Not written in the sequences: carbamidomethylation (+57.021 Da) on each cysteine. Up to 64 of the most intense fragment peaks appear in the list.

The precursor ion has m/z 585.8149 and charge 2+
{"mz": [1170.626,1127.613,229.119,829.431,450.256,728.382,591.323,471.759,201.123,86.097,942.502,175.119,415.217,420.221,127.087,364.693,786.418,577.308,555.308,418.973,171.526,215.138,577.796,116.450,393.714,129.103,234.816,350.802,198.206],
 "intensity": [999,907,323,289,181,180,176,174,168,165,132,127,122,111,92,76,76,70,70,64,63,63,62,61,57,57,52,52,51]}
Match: VEITHK[+43.0058]ASSR - 90%
Modified residues: carbamylation on K6
Explained intensity: 63%
Cleavages seen: 6 of 9
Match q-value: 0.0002
Protein's organism: Pseudomonas aeruginosa
Measured neutral mass: 1169.615 Da
Order taken from the database: V1-E2, A7-S9
Marked peaks:
L/I immonium 86.097
y(1) 175.119
a(2) 201.123
internal IT 215.138
b(2) 229.119
y(6)(2+) 364.693
y(7)(2+) 415.217
y(4) 420.221
y(8)(2+) 471.759
prec-17(2+) 577.308
y(5) 591.323
y(6) 728.382
y(7) 829.431
y(8) 942.502
prec 1170.626

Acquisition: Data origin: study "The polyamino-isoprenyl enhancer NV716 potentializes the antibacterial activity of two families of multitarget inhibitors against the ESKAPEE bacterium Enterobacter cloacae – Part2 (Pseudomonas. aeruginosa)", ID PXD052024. The sample was obtained from Pseudomonas aeruginosa BWHPSA046. Sample conditions: strain: PAO1; material: total cell lysate; extract: streptavidin enrichment of desthiobiotin-clicked proteins. The enzyme used for digestion was trypsin. Acquisition instrument: Q Exactive Plus. The peak lists were processed by MaxQuant, which moves fragments of known charge to their 1+ m/z.